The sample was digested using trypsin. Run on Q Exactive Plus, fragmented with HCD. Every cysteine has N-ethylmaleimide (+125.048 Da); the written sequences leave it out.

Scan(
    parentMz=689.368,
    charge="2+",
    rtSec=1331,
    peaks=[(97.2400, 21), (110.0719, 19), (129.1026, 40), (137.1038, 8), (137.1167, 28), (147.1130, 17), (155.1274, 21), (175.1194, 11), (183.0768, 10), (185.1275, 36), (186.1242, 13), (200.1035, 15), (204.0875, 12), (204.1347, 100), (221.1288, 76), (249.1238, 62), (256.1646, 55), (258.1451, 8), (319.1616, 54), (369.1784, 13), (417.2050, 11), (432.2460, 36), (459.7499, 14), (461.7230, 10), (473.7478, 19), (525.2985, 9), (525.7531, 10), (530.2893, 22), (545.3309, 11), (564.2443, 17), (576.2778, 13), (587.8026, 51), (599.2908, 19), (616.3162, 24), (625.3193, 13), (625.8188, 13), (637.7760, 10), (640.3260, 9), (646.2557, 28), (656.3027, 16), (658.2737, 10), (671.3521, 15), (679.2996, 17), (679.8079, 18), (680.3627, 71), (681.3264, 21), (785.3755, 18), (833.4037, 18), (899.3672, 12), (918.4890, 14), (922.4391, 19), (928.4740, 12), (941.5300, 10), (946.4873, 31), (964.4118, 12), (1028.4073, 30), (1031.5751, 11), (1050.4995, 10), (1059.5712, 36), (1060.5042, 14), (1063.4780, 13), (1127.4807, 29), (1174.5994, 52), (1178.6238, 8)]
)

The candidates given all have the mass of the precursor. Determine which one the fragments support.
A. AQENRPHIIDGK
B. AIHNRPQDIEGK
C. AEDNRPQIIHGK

The answer is A, AQENRPHIIDGK.

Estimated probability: 0.99
Peak assignments: 147.1130 is y(1), 204.1347 is y(2), 319.1616 is y(3), 432.2460 is y(4), 545.3309 is y(5), 525.2985 is y(9)²⁺, 1178.6238 is y(10), 200.1035 is b(2), 599.2908 is b(5), 833.4037 is b(7), 417.2050 is b(7)²⁺, 946.4873 is b(8), 473.7478 is b(8)²⁺, 1059.5712 is b(9), 530.2893 is b(9)²⁺, 1174.5994 is b(10), 587.8026 is b(10)²⁺, 616.3162 is b(11)²⁺, 129.1026 is y(1)-H2O, 186.1242 is y(2)-H2O, 1031.5751 is y(9)-H2O, 183.0768 is b(2)-NH3, 928.4740 is b(8)-H2O, 918.4890 is a(8), 680.3627 is prec-H2O²⁺, 110.0719 is Imm-H